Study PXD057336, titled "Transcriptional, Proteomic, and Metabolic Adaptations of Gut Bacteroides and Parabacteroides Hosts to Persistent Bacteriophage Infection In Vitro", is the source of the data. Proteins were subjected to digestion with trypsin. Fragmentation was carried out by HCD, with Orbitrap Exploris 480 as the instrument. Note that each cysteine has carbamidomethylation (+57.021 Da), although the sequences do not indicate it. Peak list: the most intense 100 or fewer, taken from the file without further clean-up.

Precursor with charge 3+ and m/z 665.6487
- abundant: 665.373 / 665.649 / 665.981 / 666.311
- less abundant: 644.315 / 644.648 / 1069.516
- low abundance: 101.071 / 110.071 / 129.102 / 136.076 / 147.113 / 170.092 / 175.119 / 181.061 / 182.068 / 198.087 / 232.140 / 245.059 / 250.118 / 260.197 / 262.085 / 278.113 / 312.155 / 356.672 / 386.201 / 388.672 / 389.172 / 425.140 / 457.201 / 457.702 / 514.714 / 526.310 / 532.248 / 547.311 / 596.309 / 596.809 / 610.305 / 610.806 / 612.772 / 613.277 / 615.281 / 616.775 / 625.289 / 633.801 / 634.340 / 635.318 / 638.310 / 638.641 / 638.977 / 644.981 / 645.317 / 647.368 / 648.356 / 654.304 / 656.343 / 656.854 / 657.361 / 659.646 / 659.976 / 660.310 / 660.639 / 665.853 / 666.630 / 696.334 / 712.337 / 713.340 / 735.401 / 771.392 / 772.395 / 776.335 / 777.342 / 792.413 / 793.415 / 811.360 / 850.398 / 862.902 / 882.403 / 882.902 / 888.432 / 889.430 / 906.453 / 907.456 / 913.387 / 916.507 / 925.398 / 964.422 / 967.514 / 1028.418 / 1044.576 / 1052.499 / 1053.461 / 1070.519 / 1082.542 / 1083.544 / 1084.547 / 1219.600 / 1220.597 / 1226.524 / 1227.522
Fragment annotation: y1 = 175.12, y2 = 232.14, y6 = 532.25, y8 = 776.34, y8++ = 388.67, y9 = 913.39, y9++ = 457.20, y10 = 1028.42, y10++ = 514.71, y12++ = 612.77, y17++ = 862.90, b5 = 526.31, b7 = 771.39, b7++ = 386.20, b9 = 967.51, b10 = 1082.54, b11 = 1219.60, b11++ = 610.31, b17++ = 882.40, y7-CH4SO = 615.28, y8-CH4SO = 712.34, y8-CH4SO++ = 356.67, y10-CH4SO = 964.42, precursor-CH4SO+++ = 644.32, precursor-H2O+++ = 659.65, precursor-NH3+++ = 659.98, precursor+++ = 665.65, int(PVD) = 312.16, imm H = 110.07, y8++ M+1 = 389.17, y9++ M+1 = 457.70, b11++ M+1 = 610.81, y12++ M+1 = 613.28, precursor-CH4SO+++ M+1 = 644.65, precursor-CH4SO+++ M+2 = 644.98, precursor-CH4SO+++ M+3 = 645.32, precursor-NH3+++ M+1 = 660.31, precursor-NH3+++ M+2 = 660.64, precursor+++ M+1 = 665.98, precursor+++ M+2 = 666.31, y8-CH4SO M+1 = 713.34, b7 M+1 = 772.40, y8 M+1 = 777.34, b17++ M+1 = 882.90, b10 M+1 = 1083.54, b10 M+2 = 1084.55, b11 M+1 = 1220.60
Putative IDs:
1. NRGVVMNPVDHPM[Oxidation]GGGEGR (99%)
Mods: oxidation on M13; Error: +1.6 ppm; Explained intensity: 67%; Measured neutral mass: 1993.924 Da; Order taken from the database: N1-R2, G3-V5, M6-N7, P8-V9, P12-M13, G14-E17
Apparently also in the isolation window: NM[Oxidation]YNGTSGTELK [z=2] - y1 = 147.11, y2 = 260.20, b2 = 262.09, y5 = 547.31, y6 = 634.34, y8 = 792.41, y9 = 906.45, y10 = 1069.52